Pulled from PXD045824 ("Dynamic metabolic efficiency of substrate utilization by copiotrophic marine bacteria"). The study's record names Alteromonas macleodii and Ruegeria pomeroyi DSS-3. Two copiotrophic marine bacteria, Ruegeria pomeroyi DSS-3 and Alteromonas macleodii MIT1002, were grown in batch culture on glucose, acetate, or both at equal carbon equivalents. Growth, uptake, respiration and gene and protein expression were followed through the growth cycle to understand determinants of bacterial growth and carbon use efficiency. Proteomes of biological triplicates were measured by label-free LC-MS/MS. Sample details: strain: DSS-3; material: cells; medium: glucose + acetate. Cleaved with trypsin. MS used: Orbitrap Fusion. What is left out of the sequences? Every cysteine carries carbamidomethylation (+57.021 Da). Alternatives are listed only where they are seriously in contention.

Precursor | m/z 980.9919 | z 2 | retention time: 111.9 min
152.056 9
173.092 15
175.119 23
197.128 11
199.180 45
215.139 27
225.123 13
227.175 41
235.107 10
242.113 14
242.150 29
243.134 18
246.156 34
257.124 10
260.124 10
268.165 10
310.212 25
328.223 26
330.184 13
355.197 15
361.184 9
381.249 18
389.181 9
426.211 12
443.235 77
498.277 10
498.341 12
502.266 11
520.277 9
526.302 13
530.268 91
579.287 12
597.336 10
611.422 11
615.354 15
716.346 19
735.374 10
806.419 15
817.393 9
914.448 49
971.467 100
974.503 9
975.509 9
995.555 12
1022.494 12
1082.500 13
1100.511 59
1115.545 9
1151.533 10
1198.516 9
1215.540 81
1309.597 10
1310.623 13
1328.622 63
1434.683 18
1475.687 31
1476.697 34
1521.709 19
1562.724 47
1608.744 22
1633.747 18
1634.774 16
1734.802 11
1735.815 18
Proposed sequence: LLTASFLDEGPTWSPNGR
Probability correct: 99%
Also possible: n/a
Precursor mass error: +0.1 ppm | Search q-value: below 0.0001 | Protein match: Tol-Pal system protein TolB (tolB, Q5LNU4) | Order taken from the database: P15-G17
Fragment matches: 175.12 [y1] | 443.24 [y4] | 530.27 [y5] | 716.35 [y6] | 817.39 [y7] | 914.45 [y8] | 971.47 [y9] | 1100.51 [y10] | 1215.54 [y11] | 1328.62 [y12] | 1475.69 [y13] | 1562.72 [y14] | 1633.75 [y15] | 1734.80 [y16] | 227.18 [b2] | 328.22 [b3] | 426.21 [y4-NH3] | 1082.50 [y10-H2O] | 1198.52 [y11-NH3] | 1310.62 [y12-H2O] | 310.21 [b3-H2O] | 381.25 [b4-H2O] | 615.35 [b6-H2O] | 199.18 [a2] | 173.09 [TA internal] | 197.13 [LT-H2O internal] | 215.14 [LT internal] | 235.11 [SF internal] | 242.11 [TAS-H2O internal] | 260.12 [TAS internal] | 1476.70 [y13 iso1] | 1735.82 [y16 iso1]